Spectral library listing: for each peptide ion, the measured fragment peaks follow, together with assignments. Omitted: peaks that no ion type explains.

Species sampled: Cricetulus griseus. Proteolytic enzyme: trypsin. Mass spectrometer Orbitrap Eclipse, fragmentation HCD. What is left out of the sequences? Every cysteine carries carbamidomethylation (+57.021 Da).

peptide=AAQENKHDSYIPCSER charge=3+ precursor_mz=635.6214
175.120 7 y1
244.094 3 int(EN)
271.140 2 b3
324.641 28 y5²⁺
381.187 2 y6²⁺
391.196 3 y3
447.710 6 b8²⁺
482.220 4 b9-H2O²⁺
482.715 4 b9-NH3²⁺
491.223 10 b9²⁺
496.214 3 b5-H2O
551.221 5 y4
563.750 9 y9²⁺
572.754 19 b10²⁺
588.269 3 y14³⁺
629.299 10 b11²⁺
629.621 3 precursor-H2O³⁺
631.266 2 y5-NH3
648.275 100 y5
696.331 4 y11²⁺
753.349 3 y12²⁺
761.363 13 y6
817.882 2 y13²⁺
873.396 8 y14-NH3²⁺
881.901 5 y14²⁺
924.431 5 y7
1011.470 8 y8
1126.494 7 y9
1144.512 6 b10
1257.595 5 b11
1263.538 4 y10
Est. probability: 99%

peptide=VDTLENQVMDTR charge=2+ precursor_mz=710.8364
175.117 21 y1
187.108 20 a2
215.101 35 b2
276.166 89 y2
298.138 29 b3-H2O
316.149 45 b3
391.192 28 y3
411.223 12 b4-H2O
459.206 12 int(DTLE)
522.232 40 y4
540.268 9 b5-H2O
621.300 51 y5
652.305 7 y11-H2O²⁺
732.328 9 y6-NH3
749.358 33 y6
863.400 90 y7
974.438 13 y8-H2O
992.446 100 y8
1105.529 37 y9
1206.572 21 y10
1321.609 13 y11
Est. probability: 99%

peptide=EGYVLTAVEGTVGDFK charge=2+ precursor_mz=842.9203
169.061 6 b2-H2O
173.129 5 int(TV-CO)
187.071 14 b2
197.128 4 int(LT-H2O)
201.124 7 int(TV)
215.139 6 int(LT)
229.118 7 int(VE)
235.144 5 int(YV-CO)
263.140 7 int(YV)
294.181 20 y2
300.157 4 int(AVE)
320.161 7 int(GYV)
322.140 6 a3
332.125 13 b3-H2O
350.134 70 b3
385.245 3 int(VLTA)
409.210 5 y3
418.195 8 y8-NH3²⁺
421.207 13 a4
431.191 18 b4-H2O
449.206 22 b4
466.231 21 y4
534.291 13 a5
562.291 5 b5
565.300 10 y5
645.320 7 b6-H2O
663.334 6 b6
666.341 6 y6
716.365 6 b7-H2O
723.366 39 y7
734.363 7 b7
834.405 11 precursor-NH3²⁺
852.407 44 y8
951.478 46 y9
1022.514 55 y10
1123.560 100 y11
1236.644 73 y12
1335.710 13 y13
Est. probability: 99%